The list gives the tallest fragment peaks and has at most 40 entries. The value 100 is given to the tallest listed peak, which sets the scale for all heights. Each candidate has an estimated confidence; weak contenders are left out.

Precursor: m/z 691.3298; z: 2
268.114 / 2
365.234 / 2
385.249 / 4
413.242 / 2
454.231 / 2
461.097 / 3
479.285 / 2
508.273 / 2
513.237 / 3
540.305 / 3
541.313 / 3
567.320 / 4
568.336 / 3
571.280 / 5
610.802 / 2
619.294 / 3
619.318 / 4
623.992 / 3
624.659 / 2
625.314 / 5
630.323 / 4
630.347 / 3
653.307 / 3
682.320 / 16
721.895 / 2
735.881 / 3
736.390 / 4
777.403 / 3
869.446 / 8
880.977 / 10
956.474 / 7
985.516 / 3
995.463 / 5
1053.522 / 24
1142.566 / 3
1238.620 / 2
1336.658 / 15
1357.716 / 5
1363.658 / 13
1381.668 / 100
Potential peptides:
1) (+57.02)-SPSPSPFHTPDR (confidence 85%)
PTMs: carbamidomethylation on the N-terminus | Molecular formula: C60H88N18O20 | Precursor mass error: +2.0 ppm | Precursor neutral mass: 1380.645 Da
Annotated peaks: y5 625.314; y7 869.446; y8 956.474; y9 1053.522; y11^2 619.294; b5 513.237; b9 995.463; y11-17^2 610.802; precursor-18^2 682.320; precursor 1381.668

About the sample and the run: This sample is of Arabidopsis thaliana origin. Digestion: trypsin. These are CID spectra acquired on timsTOF Pro.